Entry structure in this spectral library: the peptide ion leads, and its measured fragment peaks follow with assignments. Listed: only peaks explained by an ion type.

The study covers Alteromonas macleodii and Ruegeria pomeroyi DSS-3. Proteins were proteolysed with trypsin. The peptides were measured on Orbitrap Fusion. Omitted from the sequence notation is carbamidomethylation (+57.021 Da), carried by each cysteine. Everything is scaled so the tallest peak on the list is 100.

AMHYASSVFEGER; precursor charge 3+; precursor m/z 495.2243
{158.091, 13}[y1-NH3]  {159.076, 7}[internal AS]  {175.119, 56}[y1]
{187.071, 6}[internal EG]  {249.123, 21}[internal FE-CO]  {277.117, 12}[internal FE]
{301.129, 10}[internal HY]  {319.151, 6}[y5++]  {322.133, 8}[b3-H2O]
{340.143, 39}[b3]  {344.155, 11}[y3-NH3]  {361.182, 85}[y3]
{372.167, 6}[internal HYA]  {472.213, 12}[y4-H2O]  {475.211, 7}[a4]
{490.225, 69}[y4]  {503.206, 19}[b4]  {574.242, 23}[b5]
{620.267, 3}[y5-NH3]  {637.293, 100}[y5]  {643.264, 6}[b6-H2O]
{661.274, 8}[b6]  {730.293, 22}[b7-H2O]  {736.368, 5}[y6]
{748.307, 11}[b7]  {829.367, 11}[b8-H2O]
Estimated confidence: 99%